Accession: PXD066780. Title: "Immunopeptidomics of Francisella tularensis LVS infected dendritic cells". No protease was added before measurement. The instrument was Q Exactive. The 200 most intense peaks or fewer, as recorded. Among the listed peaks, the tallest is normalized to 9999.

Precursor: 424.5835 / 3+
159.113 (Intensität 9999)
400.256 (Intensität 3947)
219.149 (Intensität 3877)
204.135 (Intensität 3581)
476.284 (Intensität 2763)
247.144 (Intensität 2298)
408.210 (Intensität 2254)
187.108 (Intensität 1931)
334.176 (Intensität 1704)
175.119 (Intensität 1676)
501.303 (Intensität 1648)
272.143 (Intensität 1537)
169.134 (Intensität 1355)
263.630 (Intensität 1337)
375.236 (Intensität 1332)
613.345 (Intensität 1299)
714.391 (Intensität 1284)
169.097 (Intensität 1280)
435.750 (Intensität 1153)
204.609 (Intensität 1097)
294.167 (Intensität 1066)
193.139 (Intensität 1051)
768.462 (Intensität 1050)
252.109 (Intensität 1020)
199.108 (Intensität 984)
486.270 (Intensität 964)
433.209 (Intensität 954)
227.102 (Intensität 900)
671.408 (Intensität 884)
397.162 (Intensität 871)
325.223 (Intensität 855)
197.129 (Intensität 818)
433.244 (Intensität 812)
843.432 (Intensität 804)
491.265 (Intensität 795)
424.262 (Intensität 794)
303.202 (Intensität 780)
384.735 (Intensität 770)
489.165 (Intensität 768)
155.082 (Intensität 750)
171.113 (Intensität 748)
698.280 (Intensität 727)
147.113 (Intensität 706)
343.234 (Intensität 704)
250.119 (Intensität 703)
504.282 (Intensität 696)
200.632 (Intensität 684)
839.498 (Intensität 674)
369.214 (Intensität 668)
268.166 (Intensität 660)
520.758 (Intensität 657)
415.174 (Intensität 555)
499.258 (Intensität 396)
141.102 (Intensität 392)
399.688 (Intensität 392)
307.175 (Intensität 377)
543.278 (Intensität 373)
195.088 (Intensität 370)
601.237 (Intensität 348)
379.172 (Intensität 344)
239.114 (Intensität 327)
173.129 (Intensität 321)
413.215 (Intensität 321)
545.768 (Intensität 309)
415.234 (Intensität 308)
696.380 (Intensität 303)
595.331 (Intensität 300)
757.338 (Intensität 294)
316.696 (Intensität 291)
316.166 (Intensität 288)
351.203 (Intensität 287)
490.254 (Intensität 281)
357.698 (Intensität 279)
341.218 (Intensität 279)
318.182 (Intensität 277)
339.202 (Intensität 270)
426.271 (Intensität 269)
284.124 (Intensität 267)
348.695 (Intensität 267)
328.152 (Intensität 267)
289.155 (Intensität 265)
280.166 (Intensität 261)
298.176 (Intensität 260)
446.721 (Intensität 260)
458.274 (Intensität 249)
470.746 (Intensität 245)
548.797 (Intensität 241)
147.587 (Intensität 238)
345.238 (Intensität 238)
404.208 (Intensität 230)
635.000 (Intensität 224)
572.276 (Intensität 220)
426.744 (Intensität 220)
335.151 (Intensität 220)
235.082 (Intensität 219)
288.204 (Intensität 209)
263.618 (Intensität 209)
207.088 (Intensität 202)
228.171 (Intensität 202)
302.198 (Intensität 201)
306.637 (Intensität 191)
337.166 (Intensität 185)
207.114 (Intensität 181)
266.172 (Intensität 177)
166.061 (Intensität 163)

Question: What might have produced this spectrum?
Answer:
* SVFVAPAVTPVKG (0.99)

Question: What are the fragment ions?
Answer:
204.135  y2+
303.202  y3+
400.256  y4+
200.632  y4++
501.303  y5+
671.408  y7+
768.462  y8+
384.735  y8++
839.498  y9+
187.108  b2+
334.176  b3+
433.244  b4+
504.282  b5+
169.097  b2-H2O+
316.166  b3-H2O+
415.234  b4-H2O+
486.270  b5-H2O+
159.113  a2+
476.284  a5+
268.166  int. VAP
280.166  int. VTP-H2O
298.176  int. VTP
318.182  int. FVA
325.223  int. PVK
339.202  int. VAPA
369.214  int. PAVT
426.271  int. TPVK

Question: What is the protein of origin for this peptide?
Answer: Cyclic GMP-AMP phosphodiesterase SMPDL3A (Smpdl3a, P70158, Mus musculus), residues 309 to 321.

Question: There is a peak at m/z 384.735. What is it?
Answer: m/z 384.735 = y8++; the last 8 residues (PAVTPVKG), charge 2+.

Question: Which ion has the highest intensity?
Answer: m/z: 159.113 | Ion: a2+ | Description: the first 2 residues (SV), charge 1+, minus CO

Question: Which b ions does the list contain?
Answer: b2, b3, b4 and b5.